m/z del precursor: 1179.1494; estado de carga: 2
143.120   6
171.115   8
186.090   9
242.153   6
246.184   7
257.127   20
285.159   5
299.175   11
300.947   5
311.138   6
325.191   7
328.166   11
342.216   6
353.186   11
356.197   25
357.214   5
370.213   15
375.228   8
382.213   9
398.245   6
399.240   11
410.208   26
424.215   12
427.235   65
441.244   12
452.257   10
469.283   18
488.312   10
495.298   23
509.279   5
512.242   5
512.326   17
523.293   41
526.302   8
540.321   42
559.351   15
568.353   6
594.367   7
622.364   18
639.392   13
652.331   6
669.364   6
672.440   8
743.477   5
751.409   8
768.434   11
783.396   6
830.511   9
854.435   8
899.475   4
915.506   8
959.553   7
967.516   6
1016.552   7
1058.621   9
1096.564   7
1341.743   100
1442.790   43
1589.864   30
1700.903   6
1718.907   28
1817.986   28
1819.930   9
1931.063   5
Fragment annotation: 246.184: y2, 375.228: y3, 488.312: y4, 559.351: y5, 672.440: y6, 743.477: y7, 830.511: y8, 959.553: y9, 1058.621: y10, 1341.743: y13, 1442.790: y14, 1589.864: y15, 1718.907: y16, 1817.986: y17, 1931.063: y18, 171.115: b2, 242.153: b3, 356.197: b4, 427.235: b5, 540.321: b6, 639.392: b7, 768.434: b8, 915.506: b9, 1016.552: b10, 357.214: y3-H2O, 1700.903: y16-H2O, 410.208: b5-NH3, 523.293: b6-NH3, 622.364: b7-NH3, 751.409: b8-NH3, 143.120: a2, 399.240: a5, 512.326: a6, 186.090: internal AN, 257.127: internal ANA, 285.159: internal VAN, 299.175: internal NAI, 370.213: internal ANAI, 398.245: internal NAIV, 512.242: internal PADVE
Best hit: AVANAIVEFTPADVESALALEVK (confident, 99%)
Modifications: none; Molecular formula: C106H173N25O35; Theoretical neutral mass: 2356.2526 Da; Error: +13.4 ppm; Explained intensity: 77%; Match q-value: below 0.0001; Precursor neutral mass: 2356.284 Da

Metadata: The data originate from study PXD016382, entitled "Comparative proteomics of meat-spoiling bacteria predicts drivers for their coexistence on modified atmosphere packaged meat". Proteolysis: trypsin. Instrument: Q Exactive HF-X; fragmentation: HCD.